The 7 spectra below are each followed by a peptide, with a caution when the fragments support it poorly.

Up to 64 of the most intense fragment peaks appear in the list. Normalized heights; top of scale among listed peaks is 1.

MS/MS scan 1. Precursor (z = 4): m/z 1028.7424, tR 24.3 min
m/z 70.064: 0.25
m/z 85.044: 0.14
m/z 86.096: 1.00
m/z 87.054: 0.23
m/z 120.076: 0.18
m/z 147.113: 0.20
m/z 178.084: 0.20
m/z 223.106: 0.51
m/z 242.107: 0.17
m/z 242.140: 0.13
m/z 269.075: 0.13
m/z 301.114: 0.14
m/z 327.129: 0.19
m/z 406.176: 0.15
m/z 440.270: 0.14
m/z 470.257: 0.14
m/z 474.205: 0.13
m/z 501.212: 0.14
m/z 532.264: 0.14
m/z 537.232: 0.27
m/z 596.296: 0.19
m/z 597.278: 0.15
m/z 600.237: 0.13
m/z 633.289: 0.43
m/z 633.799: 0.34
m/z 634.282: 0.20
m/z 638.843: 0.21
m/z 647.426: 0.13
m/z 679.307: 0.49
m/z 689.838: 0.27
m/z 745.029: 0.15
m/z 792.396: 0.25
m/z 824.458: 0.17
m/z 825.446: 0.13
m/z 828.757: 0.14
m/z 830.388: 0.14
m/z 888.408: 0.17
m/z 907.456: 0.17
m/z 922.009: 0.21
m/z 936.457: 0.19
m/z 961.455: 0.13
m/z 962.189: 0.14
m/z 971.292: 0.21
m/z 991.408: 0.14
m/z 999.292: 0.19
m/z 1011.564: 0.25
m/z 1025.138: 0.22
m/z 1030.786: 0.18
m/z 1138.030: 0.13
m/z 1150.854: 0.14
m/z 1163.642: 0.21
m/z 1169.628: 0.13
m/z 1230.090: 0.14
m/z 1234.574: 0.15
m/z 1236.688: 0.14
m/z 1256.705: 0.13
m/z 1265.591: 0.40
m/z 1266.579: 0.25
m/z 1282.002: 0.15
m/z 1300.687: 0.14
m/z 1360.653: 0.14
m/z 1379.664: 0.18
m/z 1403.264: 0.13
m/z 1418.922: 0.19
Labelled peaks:
m/z 70.064: Imm-P
m/z 86.096: Imm-L/I
m/z 87.054: Imm-N
m/z 147.113: y1
m/z 223.106: a2
m/z 301.114: int DQG
m/z 327.129: int PDN
m/z 474.205: b5-H2O
m/z 537.232: y4
m/z 633.289: y11^2+
m/z 679.307: y6
m/z 689.838: y12^2+
m/z 792.396: y7
m/z 961.455: b9
m/z 1169.628: b11-H2O
m/z 1265.591: y11
m/z 1360.653: y12-H2O
Ranking:
  SYPGSQLDILIDQGKDDQFLSDGQLLPDNFIAAC(+57.02)TEK (confidence 0.60)
  anything else (confidence 0.40)

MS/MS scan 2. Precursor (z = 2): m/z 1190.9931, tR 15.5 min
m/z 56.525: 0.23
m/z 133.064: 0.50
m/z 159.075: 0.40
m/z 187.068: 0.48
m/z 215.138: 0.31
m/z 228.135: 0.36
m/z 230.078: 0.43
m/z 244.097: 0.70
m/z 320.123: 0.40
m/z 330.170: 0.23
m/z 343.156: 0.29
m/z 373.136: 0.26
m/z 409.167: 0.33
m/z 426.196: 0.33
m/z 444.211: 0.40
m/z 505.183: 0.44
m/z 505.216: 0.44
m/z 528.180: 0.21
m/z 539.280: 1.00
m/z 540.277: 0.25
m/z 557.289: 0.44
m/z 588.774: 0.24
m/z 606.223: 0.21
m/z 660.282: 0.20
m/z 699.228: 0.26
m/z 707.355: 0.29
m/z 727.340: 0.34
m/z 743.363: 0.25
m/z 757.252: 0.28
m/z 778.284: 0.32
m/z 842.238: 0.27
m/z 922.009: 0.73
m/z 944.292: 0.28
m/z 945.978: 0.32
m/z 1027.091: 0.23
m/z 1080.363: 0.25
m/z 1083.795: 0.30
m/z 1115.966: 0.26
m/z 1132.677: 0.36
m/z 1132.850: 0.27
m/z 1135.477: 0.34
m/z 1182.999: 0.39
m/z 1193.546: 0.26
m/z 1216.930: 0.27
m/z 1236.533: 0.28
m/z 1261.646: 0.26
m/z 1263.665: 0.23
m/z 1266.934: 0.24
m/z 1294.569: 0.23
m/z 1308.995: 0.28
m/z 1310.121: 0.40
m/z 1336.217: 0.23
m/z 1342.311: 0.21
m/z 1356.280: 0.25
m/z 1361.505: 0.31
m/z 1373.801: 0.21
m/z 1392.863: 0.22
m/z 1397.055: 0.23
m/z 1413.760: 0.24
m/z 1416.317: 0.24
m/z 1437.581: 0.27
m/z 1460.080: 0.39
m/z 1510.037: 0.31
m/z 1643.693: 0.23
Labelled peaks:
m/z 230.078: b2
m/z 244.097: y2-H2O
m/z 343.156: b3
m/z 426.196: b4-H2O
m/z 444.211: b4
m/z 505.183: y5
m/z 539.280: b5-H2O
m/z 540.277: b5-NH3
m/z 557.289: b5
m/z 606.223: y6
m/z 743.363: b6
m/z 778.284: y8
m/z 1643.693: b15-NH3
Ranking:
  DNLTLWTSENQGDEGDTGEGEN (confidence 0.90)

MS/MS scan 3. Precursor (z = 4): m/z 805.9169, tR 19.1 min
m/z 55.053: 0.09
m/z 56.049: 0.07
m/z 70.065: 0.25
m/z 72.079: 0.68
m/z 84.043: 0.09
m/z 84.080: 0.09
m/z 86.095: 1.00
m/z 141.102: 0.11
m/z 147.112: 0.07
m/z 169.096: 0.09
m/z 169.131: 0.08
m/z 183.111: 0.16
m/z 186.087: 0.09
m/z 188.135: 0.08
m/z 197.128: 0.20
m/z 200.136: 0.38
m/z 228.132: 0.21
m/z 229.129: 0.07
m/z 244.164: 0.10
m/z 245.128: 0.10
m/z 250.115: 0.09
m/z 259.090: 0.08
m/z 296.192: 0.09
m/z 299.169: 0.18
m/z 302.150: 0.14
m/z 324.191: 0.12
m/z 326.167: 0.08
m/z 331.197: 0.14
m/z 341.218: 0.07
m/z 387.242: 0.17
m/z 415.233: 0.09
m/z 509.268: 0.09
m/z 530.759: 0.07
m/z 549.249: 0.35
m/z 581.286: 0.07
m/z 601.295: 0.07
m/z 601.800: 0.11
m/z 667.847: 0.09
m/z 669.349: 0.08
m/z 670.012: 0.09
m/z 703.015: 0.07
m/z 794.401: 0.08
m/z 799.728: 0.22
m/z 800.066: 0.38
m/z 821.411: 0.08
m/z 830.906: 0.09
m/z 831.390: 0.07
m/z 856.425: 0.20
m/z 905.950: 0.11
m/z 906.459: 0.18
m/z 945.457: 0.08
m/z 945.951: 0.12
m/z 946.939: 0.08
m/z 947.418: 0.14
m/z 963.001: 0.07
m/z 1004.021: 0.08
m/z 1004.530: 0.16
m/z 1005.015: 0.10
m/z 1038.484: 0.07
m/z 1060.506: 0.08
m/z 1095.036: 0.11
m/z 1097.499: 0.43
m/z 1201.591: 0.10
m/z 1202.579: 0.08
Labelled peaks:
m/z 70.065: Imm-P
m/z 72.079: Imm-V
m/z 84.080: Imm-K-NH3
m/z 86.095: Imm-L/I
m/z 549.249: y9^2+
m/z 856.425: b16^2+
m/z 905.950: b17^2+
m/z 906.459: b17^2+ M+1
m/z 1004.021: b19-H2O^2+
m/z 1004.530: b19-NH3^2+
m/z 1097.499: y9
Ranking:
  MKEIAEAYLGHPVSNAVITVPAYFNDSQR (confidence 0.60)
  anything else (confidence 0.40)

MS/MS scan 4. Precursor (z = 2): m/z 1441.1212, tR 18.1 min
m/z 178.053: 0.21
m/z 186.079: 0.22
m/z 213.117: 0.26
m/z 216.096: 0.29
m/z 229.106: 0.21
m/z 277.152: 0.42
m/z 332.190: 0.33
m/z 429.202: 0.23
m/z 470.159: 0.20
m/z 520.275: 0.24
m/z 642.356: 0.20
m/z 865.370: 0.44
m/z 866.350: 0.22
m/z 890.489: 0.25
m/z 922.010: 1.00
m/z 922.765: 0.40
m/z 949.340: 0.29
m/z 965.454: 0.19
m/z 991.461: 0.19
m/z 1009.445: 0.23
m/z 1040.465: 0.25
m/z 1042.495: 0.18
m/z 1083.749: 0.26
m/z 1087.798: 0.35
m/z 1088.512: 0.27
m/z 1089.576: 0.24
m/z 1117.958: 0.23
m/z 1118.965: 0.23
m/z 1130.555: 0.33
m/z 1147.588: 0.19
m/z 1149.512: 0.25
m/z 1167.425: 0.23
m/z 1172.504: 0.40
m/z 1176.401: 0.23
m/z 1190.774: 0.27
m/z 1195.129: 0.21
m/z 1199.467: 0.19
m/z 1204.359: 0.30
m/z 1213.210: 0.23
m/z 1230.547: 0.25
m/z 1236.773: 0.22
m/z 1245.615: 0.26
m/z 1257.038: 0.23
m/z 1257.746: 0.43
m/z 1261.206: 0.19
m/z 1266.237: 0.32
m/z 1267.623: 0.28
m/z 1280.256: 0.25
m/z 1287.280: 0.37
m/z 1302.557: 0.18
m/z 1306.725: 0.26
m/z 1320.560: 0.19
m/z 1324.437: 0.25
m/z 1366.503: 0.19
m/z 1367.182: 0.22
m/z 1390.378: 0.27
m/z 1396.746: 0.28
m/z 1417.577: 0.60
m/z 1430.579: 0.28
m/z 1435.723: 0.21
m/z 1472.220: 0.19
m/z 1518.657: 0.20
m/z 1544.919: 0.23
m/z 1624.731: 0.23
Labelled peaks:
m/z 332.190: y3
m/z 865.370: b7
Ranking:
  EIELYGC(+57.02)PPDFPDEEEEEEEINAK (confidence 0.60)
  NPDGC(+57.02)LKC(+57.02)FC(+57.02)MGVSRQC(+57.02)TSSSWSR isolated at M+1 (confidence 0.10)
  anything else (confidence 0.30)
More than one sequence is compatible with the scan.

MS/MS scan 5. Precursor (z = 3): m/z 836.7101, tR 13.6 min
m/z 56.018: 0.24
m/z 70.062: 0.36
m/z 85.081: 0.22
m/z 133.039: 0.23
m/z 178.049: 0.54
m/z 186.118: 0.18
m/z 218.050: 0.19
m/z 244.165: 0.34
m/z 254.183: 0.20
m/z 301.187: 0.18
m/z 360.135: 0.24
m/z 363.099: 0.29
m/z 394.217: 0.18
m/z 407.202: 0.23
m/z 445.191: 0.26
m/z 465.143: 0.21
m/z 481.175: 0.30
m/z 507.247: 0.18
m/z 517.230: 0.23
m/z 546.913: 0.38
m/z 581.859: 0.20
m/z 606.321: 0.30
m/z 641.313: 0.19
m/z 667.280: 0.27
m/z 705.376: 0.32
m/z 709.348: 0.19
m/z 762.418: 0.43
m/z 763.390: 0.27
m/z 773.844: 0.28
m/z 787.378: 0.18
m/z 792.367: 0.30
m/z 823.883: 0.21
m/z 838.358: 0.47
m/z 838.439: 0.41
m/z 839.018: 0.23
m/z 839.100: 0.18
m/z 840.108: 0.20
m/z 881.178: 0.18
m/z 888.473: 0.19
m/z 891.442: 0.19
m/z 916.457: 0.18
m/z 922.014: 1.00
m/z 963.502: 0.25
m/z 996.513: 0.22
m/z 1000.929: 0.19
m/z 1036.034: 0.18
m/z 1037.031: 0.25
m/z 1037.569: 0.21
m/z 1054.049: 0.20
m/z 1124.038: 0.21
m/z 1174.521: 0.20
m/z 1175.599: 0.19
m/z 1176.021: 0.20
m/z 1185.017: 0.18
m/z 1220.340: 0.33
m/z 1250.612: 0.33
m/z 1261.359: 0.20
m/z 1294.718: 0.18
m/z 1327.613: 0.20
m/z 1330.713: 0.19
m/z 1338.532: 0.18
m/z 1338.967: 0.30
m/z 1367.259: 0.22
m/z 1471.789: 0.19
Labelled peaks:
m/z 363.099: b3
m/z 507.247: y5
m/z 606.321: y6
m/z 667.280: b13^2+
m/z 705.376: y7
m/z 709.348: y15-NH3^2+
m/z 762.418: y8
m/z 773.844: b16^2+
m/z 891.442: y9
m/z 1175.599: y13
Ranking:
  DSC(+57.02)KGDSGGPLVC(+57.02)GGVAEGVVTSGSR (confidence 0.90)

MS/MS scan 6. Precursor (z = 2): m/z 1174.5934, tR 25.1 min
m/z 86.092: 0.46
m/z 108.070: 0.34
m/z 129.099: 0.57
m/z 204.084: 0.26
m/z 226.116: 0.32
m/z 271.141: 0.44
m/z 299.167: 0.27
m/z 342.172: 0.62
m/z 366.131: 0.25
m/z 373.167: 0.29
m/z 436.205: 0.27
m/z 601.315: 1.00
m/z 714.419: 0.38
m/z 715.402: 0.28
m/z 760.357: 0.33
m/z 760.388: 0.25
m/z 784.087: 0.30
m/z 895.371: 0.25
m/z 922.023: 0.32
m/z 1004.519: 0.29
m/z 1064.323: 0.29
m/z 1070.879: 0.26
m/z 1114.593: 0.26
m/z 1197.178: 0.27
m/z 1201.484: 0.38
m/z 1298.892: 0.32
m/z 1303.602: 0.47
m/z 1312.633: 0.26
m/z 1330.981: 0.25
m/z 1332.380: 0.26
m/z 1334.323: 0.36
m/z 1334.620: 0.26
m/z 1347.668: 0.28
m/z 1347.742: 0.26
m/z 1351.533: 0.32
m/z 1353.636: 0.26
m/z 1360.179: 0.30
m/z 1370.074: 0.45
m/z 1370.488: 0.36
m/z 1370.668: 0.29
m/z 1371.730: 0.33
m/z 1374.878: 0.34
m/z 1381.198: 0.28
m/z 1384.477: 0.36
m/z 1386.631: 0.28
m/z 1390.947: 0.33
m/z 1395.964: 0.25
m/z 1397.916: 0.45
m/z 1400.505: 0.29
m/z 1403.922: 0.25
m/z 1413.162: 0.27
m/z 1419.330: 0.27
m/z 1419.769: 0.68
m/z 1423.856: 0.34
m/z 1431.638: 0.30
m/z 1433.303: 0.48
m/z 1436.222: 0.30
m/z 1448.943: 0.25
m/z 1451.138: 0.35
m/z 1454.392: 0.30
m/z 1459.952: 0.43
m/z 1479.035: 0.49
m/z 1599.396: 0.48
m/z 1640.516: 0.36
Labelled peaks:
m/z 271.141: b3
m/z 342.172: b4
m/z 373.167: y3-H2O
m/z 601.315: y5
m/z 760.357: b8
m/z 1114.593: b11
Ranking:
  AAQAPSSFQLLYDLELPIEDK (confidence 0.90)

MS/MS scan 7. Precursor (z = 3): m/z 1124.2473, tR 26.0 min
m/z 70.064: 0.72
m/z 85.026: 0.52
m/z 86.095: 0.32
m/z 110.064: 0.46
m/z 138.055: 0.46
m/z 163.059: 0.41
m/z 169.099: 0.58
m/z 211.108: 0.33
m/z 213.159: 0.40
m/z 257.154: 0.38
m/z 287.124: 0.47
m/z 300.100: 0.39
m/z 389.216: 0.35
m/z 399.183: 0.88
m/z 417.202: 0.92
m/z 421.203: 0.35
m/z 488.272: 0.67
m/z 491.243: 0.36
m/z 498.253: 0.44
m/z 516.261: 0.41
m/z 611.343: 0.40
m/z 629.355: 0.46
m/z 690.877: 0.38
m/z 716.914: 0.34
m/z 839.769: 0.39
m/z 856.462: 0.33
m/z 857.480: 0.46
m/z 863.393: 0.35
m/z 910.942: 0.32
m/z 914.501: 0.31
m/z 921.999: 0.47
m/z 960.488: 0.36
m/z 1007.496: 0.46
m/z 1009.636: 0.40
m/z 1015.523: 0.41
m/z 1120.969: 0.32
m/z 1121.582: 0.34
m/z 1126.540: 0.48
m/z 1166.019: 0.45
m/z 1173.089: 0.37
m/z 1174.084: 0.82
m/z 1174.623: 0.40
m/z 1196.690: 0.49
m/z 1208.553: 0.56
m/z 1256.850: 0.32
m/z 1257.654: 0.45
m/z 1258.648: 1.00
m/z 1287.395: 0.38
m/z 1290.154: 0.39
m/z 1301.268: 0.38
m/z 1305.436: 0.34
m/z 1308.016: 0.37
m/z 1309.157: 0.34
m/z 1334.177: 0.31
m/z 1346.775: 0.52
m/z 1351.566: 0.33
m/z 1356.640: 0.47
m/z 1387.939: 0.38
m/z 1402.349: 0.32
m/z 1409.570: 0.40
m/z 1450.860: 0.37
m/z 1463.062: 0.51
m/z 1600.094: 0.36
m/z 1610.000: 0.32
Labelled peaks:
m/z 70.064: Imm-P
m/z 86.095: Imm-L/I
m/z 399.183: b4-H2O
m/z 417.202: b4
m/z 488.272: a5
m/z 498.253: b5-H2O
m/z 516.261: b5
m/z 611.343: b6-H2O
m/z 629.355: b6
m/z 856.462: b8
m/z 1173.089: y23^2+
Ranking:
  SITDVINIGIGGSDLGPLMVTEALKPYSAEGPR (confidence 0.60)
  anything else (confidence 0.40)

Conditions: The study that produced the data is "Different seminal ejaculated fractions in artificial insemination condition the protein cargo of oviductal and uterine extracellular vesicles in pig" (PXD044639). The sample derives from Sus scrofa domesticus. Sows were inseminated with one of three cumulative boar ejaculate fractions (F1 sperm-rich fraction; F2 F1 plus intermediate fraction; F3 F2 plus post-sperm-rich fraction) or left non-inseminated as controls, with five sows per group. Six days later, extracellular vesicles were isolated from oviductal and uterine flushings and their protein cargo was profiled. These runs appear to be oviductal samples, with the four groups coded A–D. Digestion was done with trypsin. Dissociation method: CID.